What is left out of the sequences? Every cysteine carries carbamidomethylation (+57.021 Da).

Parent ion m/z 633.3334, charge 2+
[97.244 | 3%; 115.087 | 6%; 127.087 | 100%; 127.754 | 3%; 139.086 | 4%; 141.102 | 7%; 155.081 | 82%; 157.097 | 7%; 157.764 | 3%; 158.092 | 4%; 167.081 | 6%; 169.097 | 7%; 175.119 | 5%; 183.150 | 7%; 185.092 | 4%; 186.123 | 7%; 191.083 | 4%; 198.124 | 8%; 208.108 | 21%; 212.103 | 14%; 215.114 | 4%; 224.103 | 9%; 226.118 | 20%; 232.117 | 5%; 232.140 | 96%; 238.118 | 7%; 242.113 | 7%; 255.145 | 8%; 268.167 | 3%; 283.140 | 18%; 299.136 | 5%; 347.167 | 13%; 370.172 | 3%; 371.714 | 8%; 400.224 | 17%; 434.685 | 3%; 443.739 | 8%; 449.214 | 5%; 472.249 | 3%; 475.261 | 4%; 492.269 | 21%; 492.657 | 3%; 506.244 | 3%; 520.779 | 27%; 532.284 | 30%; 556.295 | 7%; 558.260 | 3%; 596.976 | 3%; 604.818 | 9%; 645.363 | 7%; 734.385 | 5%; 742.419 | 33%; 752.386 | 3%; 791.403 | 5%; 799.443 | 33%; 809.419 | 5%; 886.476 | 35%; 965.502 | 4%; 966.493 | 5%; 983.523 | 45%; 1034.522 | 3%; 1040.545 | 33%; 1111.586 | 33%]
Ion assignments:
* 127.087 = a2
* 232.140 = y2
* 155.081 = b2
* 983.523 = y10
* 886.476 = y9
* 1040.545 = y11
* 1111.586 = y12
* 799.443 = y8
* 742.419 = y7
* 532.284 = y5
* 520.779 = y11^2+
* 492.269 = y10^2+
* 208.108 = b3-18
* 226.118 = b3
* 283.140 = b4
* 400.224 = y8^2+
* 347.167 = y3
* 224.103 = int GPS-18
* 604.818 = y13^2+
* 198.124 = a3
* 371.714 = y7^2+
* 255.145 = a4
* 443.739 = y9^2+
* 645.363 = y6
* 242.113 = int GPS
* 169.097 = int PA
* 556.295 = y12^2+
* 157.097 = int PS-28
* 186.123 = int GK
* 141.102 = int PA-28
* 167.081 = int PS-18
* 175.119 = y1
* 299.136 = int GPSG
* 449.214 = b6-18
* 791.403 = b10
* 734.385 = b9
* 966.493 = y10-17
* 215.114 = y2-17
* 185.092 = int PS
* 475.261 = y4
* 965.502 = y10-18
* 158.092 = y1-17
* 1034.522 = b12
* 268.167 = int GPI
Interpretation: GPAGPSGPIGKDGR (99%)
Modified residues: none
Intensity explained: 91%
Bonds covered: 13 of 13
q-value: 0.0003
Protein match: Collagen alpha-2(I) chain (Col1a2, P02466)
Observed mass: 1264.652 Da
Residues whose order the peaks leave open: none

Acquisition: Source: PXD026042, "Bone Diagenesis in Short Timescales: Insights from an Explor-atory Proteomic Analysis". The sample material stems from Rattus rattus. The enzyme used for digestion was trypsin. Instrument: Q Exactive HF.